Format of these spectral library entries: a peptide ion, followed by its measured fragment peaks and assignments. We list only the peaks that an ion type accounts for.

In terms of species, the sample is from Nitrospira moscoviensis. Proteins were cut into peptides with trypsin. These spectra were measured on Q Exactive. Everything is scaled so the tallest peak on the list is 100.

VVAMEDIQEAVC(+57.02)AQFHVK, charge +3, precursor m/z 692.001
[147.111, 18] y1
[171.148, 100] a2
[199.143, 58] b2
[270.179, 17] b3
[357.177, 16] DIQ internal
[383.240, 13] y3
[447.153, 29] AMED internal
[530.305, 15] y4
[889.431, 44] y7
[988.493, 25] y8
[1059.535, 18] y9
[1188.583, 16] y10
[1299.606, 16] y11-NH3
Estimated confidence: good, 90%

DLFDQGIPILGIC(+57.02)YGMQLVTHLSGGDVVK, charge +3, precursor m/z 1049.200
[229.117, 64] b2
[244.091, 39] DQ internal
[263.100, 26] FD internal
[299.172, 17] QGI internal
[301.113, 45] DQG internal
[324.226, 26] IPI internal
[331.140, 17] GIC(+57.02) internal
[376.185, 34] b3
[381.248, 64] GIPI internal
[491.214, 19] b4
[494.332, 29] PILGI internal
[574.319, 21] y6
[654.363, 18] PILGIC(+57.02) internal
[661.344, 45] y7
[676.289, 72] b6
[774.432, 38] y8
[911.493, 34] y9
[1012.539, 67] y10
[1017.506, 26] y19^2
[1074.035, 26] y20^2
[1111.599, 36] y11
[1179.119, 56] y22^2
[1179.612, 100] y22^2 M+1
[1224.686, 24] y12
[1540.810, 43] y15
[1703.858, 22] y16
[1704.855, 27] y16 M+1
[1863.878, 39] y17
Estimated confidence: firm, 99%

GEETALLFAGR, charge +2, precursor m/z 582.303
[84.045, 23] immonium E-H2O
[86.097, 97] immonium L/I
[101.071, 13] AG-CO internal
[102.055, 24] immonium E
[112.087, 11] immonium R-NH3
[120.081, 47] immonium F
[129.065, 17] AG internal
[158.092, 11] y1-NH3
[159.076, 77] a2
[175.118, 35] y1
[187.070, 100] b2
[232.139, 16] y2
[303.176, 17] y3
[450.245, 42] y4
[563.328, 49] y5
[676.415, 47] y6
[747.440, 25] y7
[848.483, 27] y8
Estimated confidence: firm, 99%

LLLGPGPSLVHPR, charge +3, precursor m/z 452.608
[110.071, 9] immonium H
[127.086, 32] GP-CO internal
[155.081, 32] GP internal
[175.118, 15] y1
[199.180, 100] a2
[227.174, 43] b2
[272.170, 39] y2
[403.236, 35] y7^2
[409.228, 23] y3
[431.747, 14] y8^2
[480.272, 31] y9^2
[508.297, 28] y4
[508.782, 15] y10^2
[621.378, 16] y5
[708.411, 21] y6
[805.470, 34] y7
[862.485, 48] y8
Estimated confidence: firm, 99%

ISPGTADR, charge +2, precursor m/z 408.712
[70.066, 55] immonium P
[86.097, 100] immonium L/I
[158.091, 4] y1-NH3
[173.128, 17] a2
[175.118, 34] y1
[201.123, 15] b2
[299.647, 22] y6-H2O^2
[308.654, 30] y6^2
[361.181, 18] y3
[462.228, 8] y4
[519.250, 26] y5
[616.299, 18] y6
Estimated confidence: firm, 99%